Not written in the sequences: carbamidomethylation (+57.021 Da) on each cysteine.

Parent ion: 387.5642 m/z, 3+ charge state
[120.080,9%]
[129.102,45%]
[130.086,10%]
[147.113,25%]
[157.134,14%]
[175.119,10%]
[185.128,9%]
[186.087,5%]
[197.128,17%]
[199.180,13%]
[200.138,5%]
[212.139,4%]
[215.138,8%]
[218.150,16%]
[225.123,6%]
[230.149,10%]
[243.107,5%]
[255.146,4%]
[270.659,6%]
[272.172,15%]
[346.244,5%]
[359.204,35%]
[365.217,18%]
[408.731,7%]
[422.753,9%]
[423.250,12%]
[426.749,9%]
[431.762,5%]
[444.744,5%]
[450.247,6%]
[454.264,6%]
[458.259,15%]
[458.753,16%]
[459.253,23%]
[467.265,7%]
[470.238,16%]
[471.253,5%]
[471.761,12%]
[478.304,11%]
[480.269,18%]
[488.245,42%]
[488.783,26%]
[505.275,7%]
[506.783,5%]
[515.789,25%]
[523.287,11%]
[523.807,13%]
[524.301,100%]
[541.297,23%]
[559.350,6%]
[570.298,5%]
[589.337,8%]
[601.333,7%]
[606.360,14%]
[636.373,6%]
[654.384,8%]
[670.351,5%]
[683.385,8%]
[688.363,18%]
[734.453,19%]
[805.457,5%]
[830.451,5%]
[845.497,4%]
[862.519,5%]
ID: IANQKQIFAK, 99%
Chemical formula: C53H89N15O14
Explained intensity: 49%
Order not shown by the fragments: none
Ion assignments: 524.301 is y9 2+, 129.102 is y1-H2O, 488.783 is y8 2+, 515.789 is y9-NH3 2+, 147.113 is y1, 734.453 is y6, 480.269 is y8-NH3 2+, 365.217 is y3, 218.150 is y2, 606.360 is y5, 157.134 is a2, 423.250 is y7-NH3 2+, 478.304 is y4, 130.086 is y1-NH3, 185.128 is b2, 120.080 is imm. F, 683.385 is b6, 589.337 is y5-NH3, 186.087 is internal-AN, 200.138 is y2-H2O, 862.519 is y7, 243.107 is internal-NQ, 431.762 is y7 2+, 845.497 is y7-NH3
Probably co-isolated: ELTKSLESPR (3+, m/z 387.22): 175.119 is y1, 272.172 is y2, 359.204 is y3, 488.245 is y4, 601.333 is y5, 688.363 is y6

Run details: Sample details: run type: standard. Ions fragmented via HCD. Origin: chemical peptide synthesis.